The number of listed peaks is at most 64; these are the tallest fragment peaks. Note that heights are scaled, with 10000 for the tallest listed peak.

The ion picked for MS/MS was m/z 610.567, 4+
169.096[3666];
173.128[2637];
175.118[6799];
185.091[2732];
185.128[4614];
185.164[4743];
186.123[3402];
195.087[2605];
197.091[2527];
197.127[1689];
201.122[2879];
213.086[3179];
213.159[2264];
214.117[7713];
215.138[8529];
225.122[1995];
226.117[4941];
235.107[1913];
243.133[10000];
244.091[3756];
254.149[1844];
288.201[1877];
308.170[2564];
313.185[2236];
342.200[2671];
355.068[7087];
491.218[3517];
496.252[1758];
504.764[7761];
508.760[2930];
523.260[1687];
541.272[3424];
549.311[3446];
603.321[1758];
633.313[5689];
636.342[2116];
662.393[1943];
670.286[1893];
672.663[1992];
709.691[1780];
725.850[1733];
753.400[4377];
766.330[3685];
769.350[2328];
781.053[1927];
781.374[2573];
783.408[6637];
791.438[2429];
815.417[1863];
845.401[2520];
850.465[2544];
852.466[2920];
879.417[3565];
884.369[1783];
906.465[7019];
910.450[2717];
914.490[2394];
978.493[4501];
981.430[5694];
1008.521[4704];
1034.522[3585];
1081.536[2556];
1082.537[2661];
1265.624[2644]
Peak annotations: 1081.536 = y9+, 541.272 = y9++, 1265.624 = y11+, 633.313 = y11++, 725.850 = y14++, 910.450 = y17++, 709.691 = y20+++, 214.117 = b2+, 313.185 = b3+, 636.342 = b13++, 781.374 = y15-NH3++, 845.401 = y16-NH3++, 197.091 = b2-NH3+, 603.321 = b6-NH3+, 186.123 = a2+, 226.117 = int GAP, 308.170 = int LGH, 1082.537 = y9+ isotope
Plausible peptides:
#1 VNVLGHLQQGGAPSPFDRNFGTK, probability 90%
Modifications: none | Chemical formula: C108H167N33O32 | Calculated monoisotopic mass: 2438.2455 Da | Explained intensity: 25% | Bond coverage: 7 of 22 | Protein: ATP-dependent 6-phosphofructokinase (PFKL, A0A671Z490) | Measured neutral mass: 2438.239 Da

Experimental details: Origin (species): Sparus aurata. The sample: material: skin mucus; treatment: hypoxia. The protein sample was treated with trypsin for digestion. The instrument used was Q Exactive.